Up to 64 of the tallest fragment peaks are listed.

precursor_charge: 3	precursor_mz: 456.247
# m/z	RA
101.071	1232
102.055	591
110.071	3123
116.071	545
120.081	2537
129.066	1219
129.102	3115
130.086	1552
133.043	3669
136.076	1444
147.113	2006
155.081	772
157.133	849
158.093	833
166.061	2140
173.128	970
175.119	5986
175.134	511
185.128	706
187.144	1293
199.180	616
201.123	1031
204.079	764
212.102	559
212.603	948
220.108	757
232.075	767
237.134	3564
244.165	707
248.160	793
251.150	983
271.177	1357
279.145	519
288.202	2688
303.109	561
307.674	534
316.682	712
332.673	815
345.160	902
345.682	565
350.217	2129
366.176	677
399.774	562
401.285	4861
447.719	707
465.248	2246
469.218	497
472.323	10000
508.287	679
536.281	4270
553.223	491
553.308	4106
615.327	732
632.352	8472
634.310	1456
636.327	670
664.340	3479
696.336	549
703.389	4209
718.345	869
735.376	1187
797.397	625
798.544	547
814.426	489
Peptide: VHLDAQAC[Carbamidomethyl]ALLR
Chance of being right: 99%
Mods: carbamidomethylation on C8
Calculated monoisotopic mass: 1365.7187 Da
Explained intensity: 67%
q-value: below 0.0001
Peaks accounted for:
101.071 → imm(Q)
110.071 → imm(H)
133.043 → imm(C(cam))
157.133 → internal AL-CO
158.093 → y1-NH3
175.119 → y1
185.128 → internal AL
204.079 → internal AC[Carbamidomethyl]-CO
232.075 → internal AC[Carbamidomethyl]
237.134 → b2
251.150 → internal HL
271.177 → y2-NH3
288.202 → y2
303.109 → internal AC[Carbamidomethyl]A
316.682 → y5^2+
332.673 → b6^2+
345.160 → internal C[Carbamidomethyl]AL
350.217 → b3
366.176 → internal HLD
401.285 → y3
465.248 → b4
472.323 → y4
508.287 → a5
536.281 → b5
615.327 → y5-NH3
632.352 → y5
664.340 → b6
703.389 → y6
718.345 → b7-NH3
735.376 → b7
814.426 → y7-NH3

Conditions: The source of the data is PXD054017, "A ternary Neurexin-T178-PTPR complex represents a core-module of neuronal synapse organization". Species in the dataset: Mus musculus and Rattus norvegicus. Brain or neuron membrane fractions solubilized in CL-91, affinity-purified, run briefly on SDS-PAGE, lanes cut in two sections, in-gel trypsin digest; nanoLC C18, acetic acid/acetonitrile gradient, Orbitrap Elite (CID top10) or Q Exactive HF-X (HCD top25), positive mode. The sample: material: brain membrane fraction; treatment: none (input membranes); method: Q Exactive HF-X, HCD top25. Digestion enzyme: trypsin. Ion dissociation was performed by HCD.